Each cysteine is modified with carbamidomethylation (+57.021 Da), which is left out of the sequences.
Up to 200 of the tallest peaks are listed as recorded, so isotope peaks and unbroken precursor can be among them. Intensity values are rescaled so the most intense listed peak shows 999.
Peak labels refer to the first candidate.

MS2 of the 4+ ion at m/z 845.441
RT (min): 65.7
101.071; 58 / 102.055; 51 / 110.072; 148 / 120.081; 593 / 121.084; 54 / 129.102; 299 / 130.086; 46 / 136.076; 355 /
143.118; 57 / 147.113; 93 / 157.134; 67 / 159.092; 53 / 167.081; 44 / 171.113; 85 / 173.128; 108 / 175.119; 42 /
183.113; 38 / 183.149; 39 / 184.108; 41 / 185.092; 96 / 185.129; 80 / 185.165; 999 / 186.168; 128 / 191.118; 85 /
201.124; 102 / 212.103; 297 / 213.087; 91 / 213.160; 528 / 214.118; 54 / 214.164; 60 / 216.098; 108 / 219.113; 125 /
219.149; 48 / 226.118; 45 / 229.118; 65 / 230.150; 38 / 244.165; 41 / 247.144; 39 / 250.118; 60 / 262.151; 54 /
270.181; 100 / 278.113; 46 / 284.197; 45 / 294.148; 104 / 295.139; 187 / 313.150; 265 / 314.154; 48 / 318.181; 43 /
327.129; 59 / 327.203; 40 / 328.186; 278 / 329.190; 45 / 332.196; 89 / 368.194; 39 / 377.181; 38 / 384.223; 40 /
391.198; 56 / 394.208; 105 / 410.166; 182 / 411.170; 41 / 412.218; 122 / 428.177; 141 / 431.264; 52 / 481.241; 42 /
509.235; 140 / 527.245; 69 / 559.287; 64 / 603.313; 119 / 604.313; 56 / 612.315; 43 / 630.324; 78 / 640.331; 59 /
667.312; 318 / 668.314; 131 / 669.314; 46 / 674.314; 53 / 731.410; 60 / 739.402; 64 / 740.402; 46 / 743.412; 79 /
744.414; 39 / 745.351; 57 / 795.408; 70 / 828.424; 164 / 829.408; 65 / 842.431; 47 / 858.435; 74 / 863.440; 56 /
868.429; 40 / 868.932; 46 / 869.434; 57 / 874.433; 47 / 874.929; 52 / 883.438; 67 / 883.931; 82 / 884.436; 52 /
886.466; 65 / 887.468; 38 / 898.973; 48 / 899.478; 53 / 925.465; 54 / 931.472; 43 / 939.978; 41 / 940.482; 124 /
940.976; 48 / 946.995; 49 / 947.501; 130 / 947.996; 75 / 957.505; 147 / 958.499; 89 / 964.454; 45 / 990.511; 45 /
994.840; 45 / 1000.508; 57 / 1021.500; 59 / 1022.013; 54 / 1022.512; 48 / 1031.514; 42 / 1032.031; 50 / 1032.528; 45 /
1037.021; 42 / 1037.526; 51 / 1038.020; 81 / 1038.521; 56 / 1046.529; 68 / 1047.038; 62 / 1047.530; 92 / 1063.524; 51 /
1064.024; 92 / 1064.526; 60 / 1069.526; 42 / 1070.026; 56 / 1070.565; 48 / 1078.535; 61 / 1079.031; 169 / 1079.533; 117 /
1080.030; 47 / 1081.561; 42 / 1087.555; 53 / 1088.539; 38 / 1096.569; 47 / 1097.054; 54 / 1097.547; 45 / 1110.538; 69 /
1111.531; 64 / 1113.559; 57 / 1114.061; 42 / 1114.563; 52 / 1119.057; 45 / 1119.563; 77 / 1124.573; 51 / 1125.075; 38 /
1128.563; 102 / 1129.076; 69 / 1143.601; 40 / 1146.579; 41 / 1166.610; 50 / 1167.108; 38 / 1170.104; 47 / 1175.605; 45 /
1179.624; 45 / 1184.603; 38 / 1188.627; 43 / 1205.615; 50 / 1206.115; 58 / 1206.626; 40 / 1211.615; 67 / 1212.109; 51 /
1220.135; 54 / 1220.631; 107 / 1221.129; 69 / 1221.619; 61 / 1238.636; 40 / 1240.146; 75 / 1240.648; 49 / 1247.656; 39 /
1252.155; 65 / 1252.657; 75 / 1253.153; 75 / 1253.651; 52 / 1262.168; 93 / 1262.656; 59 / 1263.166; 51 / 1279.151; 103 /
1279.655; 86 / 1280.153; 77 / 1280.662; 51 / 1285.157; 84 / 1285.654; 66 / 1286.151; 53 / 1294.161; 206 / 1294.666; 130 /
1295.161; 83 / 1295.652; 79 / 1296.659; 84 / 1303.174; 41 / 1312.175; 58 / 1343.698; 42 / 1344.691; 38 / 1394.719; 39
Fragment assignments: 147.113 (y(1)), 294.148 (y(2)), 212.103 (y(3)++), 667.312 (y(5)), 795.408 (y(6)), 1110.538 (y(8)), 1238.636 (y(9)), 1211.615 (y(18)++), 947.501 (y(22)+++), 213.160 (b(2)), 328.186 (b(3)), 640.331 (b(6)), 739.402 (b(7)), 886.466 (b(8)), 957.505 (b(9)), 129.102 (y(1)-H2O), 130.086 (y(1)-NH3), 230.150 (y(2)-CH4SO), 603.313 (y(5)-CH4SO), 731.410 (y(6)-CH4SO), 1046.529 (y(8)-CH4SO), 1220.631 (y(9)-H2O), 1146.579 (y(17)-NH3++), 1179.624 (y(18)-CH4SO++), 1312.175 (y(20)-NH3++), 869.434 (b(8)-NH3), 940.482 (b(9)-NH3), 185.165 (a(2)), 157.134 (internal AL-CO), 173.128 (internal TV-CO), 183.113 (internal TV-H2O), 185.092 (internal DP-CO), 185.129 (internal AL), 191.118 (internal FA-CO), 201.124 (internal TV), 213.087 (internal DP), 214.118 (internal VN), 216.098 (internal NT), 219.113 (internal FA), 219.149 (internal VF-CO), 229.118 (internal LD), 247.144 (internal VF), 250.118 (internal NY-CO), 278.113 (internal NY), 284.197 (internal ALV), 295.139 (internal PNT-H2O), 313.150 (internal PNT), 318.181 (internal VFA), 327.129 (internal DPN), 327.203 (internal LVN), 332.196 (internal FAL), 377.181 (internal VNY), 391.198 (internal NYI), 412.218 (internal PNTV), 428.177 (internal DPNT), 431.264 (internal VFAL), 559.287 (internal PNTVF), 630.324 (internal PNTVFA), 102.055 (imm(E)), 120.081 (imm(F)), 136.076 (imm(Y)), 159.092 (imm(W)), 121.084 (imm(F) isotope), 186.168 (a(2) isotope), 214.164 (b(2) isotope), 314.154 (internal PNT isotope), 329.190 (b(3) isotope), 604.313 (y(5)-CH4SO isotope), 668.314 (y(5) isotope), 669.314 (y(5) 2nd isotope), 740.402 (b(7) isotope), 887.468 (b(8) isotope), 1212.109 (y(18)++ isotope)
Peptide call: VLDPNTVFALVNYISFK[+162.0528]GKWEKPFEM[+15.9949]K
P(correct): 0.40
Next best: VLDPNTVFALVNYISFKGK[+162.0528]WEKPFEM[+15.9949]K 0.35
Measured neutral mass: 3377.735 Da

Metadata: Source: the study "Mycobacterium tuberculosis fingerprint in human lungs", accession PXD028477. Species listed for the study: Homo sapiens and Mycobacterium tuberculosis H37Rv. enzyme=trypsin. Acquisition was done on Q Exactive HF-X.